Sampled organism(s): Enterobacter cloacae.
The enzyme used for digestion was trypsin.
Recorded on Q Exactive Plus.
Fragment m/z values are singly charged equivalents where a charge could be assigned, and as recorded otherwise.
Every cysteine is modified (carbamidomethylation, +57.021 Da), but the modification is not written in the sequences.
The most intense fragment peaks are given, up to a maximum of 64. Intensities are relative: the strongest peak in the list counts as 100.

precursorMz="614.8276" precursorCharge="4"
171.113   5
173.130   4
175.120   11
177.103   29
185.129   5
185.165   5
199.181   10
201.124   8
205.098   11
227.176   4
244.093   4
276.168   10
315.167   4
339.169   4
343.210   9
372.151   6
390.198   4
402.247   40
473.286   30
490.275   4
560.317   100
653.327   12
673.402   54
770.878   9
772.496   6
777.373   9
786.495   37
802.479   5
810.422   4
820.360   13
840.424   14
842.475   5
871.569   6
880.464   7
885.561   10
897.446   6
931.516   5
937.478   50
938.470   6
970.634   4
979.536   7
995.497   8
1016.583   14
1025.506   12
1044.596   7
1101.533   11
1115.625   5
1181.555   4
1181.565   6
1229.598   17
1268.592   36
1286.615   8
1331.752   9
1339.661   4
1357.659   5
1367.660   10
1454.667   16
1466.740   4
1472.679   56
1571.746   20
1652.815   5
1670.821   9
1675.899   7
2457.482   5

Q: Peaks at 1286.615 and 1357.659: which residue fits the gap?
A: Here the gap is 71.044, a match for alanine (A) with its residue mass of 71.037.

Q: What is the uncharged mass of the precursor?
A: The neutral mass is 2455.281 Da, from (m/z − 1.00728) × 4.

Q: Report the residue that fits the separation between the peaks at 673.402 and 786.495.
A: The distance between the peaks is 113.093, which fits the residue mass of leucine or isoleucine (L/I), 113.084.

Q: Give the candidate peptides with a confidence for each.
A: GFSGEDARPALQGADVVLISAGVAR
P(correct): 99%

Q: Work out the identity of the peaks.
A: 171.11: int VA, 173.13: int IS-CO, 175.12: y1, 177.10: a2, 185.13: int AL, 199.18: int LI-CO, 201.12: int IS, 205.10: b2, 227.18: int LI, 244.09: int GAD, 315.17: int SAGV, 372.15: int QGAD, 402.25: y4, 473.29: y5, 560.32: y6, 673.40: y7, 777.37: b16-H2O²⁺, 786.50: y8, 820.36: b8, 885.56: y9, 1101.53: b11, 1229.60: b12, 1268.59: b13-H2O, 1286.62: b13, 1357.66: b14, 1454.67: b15-H2O, 1472.68: b15, 1571.75: b16, 1652.82: b17-H2O, 1670.82: b17

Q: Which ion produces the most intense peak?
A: The peak at m/z 560.317 comes from y6, that is, the last 6 residues (SAGVAR), charge 1+.

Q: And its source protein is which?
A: Malate dehydrogenase (mdh, A0A7H8UCD5), residues 57 to 81.

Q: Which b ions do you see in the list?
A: b2, b8, b11, b12, b13, b14, b15, b16 and b17.

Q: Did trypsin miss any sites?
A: No, none.